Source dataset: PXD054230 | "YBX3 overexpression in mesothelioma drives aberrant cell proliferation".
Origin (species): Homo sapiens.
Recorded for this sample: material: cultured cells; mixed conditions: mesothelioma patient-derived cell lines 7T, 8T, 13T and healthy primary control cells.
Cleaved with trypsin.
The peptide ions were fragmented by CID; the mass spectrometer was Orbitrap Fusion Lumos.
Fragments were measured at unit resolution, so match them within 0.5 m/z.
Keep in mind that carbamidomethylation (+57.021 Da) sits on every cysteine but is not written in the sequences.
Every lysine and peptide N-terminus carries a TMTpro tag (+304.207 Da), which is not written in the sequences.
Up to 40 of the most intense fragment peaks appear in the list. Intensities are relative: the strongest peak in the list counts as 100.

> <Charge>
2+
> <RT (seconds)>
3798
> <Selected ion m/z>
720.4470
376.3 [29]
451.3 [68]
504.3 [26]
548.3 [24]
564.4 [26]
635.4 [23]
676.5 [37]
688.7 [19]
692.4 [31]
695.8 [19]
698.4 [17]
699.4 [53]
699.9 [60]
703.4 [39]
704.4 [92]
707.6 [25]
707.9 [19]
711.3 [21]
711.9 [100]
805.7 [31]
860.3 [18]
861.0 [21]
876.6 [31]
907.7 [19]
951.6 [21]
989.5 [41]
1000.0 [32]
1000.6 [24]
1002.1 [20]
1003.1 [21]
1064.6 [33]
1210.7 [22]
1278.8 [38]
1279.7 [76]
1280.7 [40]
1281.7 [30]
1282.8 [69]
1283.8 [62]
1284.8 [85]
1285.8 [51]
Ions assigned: 451.3 y1 | 564.4 y2 | 692.4 y3 | 805.7 y4 | 1064.6 y6 | 376.3 b1 | 504.3 b2 | 635.4 b3 | 876.6 b5 | 989.5 b6 | 711.3 precursor-H2O++
Leading candidate: AQMIQIK [very strong]
PTMs: only the fixed ones | Elemental formula: C52[13C]14H116N12[15N]4O16S | Error: -2.3 ppm | Bonds covered: 6 of 6 | Neutral mass: 1438.879 Da